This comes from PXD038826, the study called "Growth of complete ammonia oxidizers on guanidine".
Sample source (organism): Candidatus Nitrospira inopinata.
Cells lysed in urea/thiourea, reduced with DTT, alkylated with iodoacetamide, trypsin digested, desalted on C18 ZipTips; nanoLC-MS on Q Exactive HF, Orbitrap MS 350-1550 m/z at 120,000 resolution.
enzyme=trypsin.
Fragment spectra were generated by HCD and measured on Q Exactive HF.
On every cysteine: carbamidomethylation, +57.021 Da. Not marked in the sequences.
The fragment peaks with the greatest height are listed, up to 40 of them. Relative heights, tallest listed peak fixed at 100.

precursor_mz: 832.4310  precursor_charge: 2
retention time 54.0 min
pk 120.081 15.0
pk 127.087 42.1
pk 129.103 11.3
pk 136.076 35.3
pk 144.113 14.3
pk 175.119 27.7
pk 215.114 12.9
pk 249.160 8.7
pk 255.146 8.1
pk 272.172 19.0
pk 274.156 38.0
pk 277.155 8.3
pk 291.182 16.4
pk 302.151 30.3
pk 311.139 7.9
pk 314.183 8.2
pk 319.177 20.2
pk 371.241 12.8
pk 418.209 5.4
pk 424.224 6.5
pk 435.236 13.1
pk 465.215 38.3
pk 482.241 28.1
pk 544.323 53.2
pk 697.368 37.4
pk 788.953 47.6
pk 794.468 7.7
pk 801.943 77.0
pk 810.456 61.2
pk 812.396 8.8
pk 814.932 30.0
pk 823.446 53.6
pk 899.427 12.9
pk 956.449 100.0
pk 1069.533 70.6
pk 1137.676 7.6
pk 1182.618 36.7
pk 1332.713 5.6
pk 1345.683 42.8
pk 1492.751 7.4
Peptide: K[Carbamyl]FYLLGSDYVYPR (45%); or [Carbamyl]-KFYLLGSDYVYPR (40%)
Species: Candidatus Nitrospira
Fragment annotation (first sequence):
F immonium	120.081
Y immonium	136.076
a1	144.113
y1	175.119
YL-CO internal	249.160
y2-NH3	255.146
y2	272.172
YL internal	277.155
a2	291.182
b2-NH3	302.151
FY internal	311.139
b2	319.177
y3-NH3	418.209
FYL internal	424.224
y3	435.236
b3-NH3	465.215
b3	482.241
y5	697.368
y6	812.396
y7	899.427
y8	956.449
y9	1069.533
y10	1182.618
y11	1345.683
y12	1492.751